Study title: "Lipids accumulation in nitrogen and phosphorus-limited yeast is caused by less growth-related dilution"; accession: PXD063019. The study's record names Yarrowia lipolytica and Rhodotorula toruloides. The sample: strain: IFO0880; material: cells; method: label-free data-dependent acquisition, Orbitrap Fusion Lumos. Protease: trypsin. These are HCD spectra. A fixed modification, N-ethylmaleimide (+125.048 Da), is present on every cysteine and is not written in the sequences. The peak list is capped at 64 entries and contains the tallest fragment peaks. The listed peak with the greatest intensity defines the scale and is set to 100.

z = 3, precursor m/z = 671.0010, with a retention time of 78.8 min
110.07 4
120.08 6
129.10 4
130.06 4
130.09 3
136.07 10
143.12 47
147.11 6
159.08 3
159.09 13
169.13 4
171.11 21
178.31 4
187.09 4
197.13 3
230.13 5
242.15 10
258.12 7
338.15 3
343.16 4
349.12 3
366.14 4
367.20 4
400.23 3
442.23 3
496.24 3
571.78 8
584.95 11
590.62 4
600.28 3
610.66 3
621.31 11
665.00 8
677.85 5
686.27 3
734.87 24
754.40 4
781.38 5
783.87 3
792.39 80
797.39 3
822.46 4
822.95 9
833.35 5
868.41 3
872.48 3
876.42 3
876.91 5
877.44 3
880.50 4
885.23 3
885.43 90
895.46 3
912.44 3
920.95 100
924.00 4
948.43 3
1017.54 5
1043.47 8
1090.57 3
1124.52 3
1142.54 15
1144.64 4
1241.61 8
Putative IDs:
- GLAWDNLVVFDREEGYK, 0.99
Mods: none; Elemental formula: C92H135N23O28; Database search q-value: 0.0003; Precursor neutral mass: 2009.981 Da
Marked peaks: 120.08 is immonium F, 129.10 is y1-H2O, 130.09 is y1-NH3, 136.07 is immonium Y, 143.12 is a2, 147.11 is y1, 159.09 is immonium W, 171.11 is b2, 230.13 is int. AW-CO, 242.15 is b3, 258.12 is int. AW, 343.16 is int. DNL, 367.20 is y3, 442.23 is int. DNLV, 496.24 is y4, 571.78 is y9 2+, 590.62 is y14 3+, 621.31 is y10 2+, 665.00 is parent-H2O 3+, 677.85 is y11 2+, 734.87 is y12 2+, 781.38 is y6, 783.87 is y13-NH3 2+, 792.39 is y13 2+, 876.42 is y14-H2O 2+, 876.91 is y14-NH3 2+, 885.43 is y14 2+, 920.95 is y15 2+, 1043.47 is y8, 1142.54 is y9, 1241.61 is y10